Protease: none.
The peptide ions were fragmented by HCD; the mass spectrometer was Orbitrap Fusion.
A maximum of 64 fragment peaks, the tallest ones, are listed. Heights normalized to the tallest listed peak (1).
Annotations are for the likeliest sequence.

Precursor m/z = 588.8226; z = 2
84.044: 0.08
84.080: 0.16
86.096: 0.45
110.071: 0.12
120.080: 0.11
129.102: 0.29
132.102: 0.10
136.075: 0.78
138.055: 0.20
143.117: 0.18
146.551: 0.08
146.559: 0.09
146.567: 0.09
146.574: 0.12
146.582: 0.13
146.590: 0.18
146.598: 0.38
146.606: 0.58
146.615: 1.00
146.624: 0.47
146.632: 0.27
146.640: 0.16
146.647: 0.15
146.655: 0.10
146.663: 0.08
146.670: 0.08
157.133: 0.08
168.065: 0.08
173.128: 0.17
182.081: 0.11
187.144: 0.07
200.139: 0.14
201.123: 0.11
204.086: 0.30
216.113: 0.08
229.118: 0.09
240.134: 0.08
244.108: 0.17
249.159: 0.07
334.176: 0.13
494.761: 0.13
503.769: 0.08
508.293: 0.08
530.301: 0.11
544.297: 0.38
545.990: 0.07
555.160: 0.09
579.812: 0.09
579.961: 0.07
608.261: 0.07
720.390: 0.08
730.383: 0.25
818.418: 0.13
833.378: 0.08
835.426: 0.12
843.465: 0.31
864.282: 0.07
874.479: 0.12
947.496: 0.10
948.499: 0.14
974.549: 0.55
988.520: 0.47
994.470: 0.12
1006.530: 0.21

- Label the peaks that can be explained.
  y7+ 730.38 | y8+ 843.47 | y9+ 1006.53 | y9++ 503.77 | b3+ 334.18 | b8+ 874.48 | b9+ 988.52 | b9++ 494.76 | b10++ 544.30 | a2+ 143.12 | parent-H2O++ 579.81 | imm(L/I) 86.10 | imm(Y) 136.08

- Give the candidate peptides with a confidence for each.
  GLYIVRGDNVA, 99%

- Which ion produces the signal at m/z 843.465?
  m/z 843.465 = y8+; the last 8 residues (IVRGDNVA), charge 1+.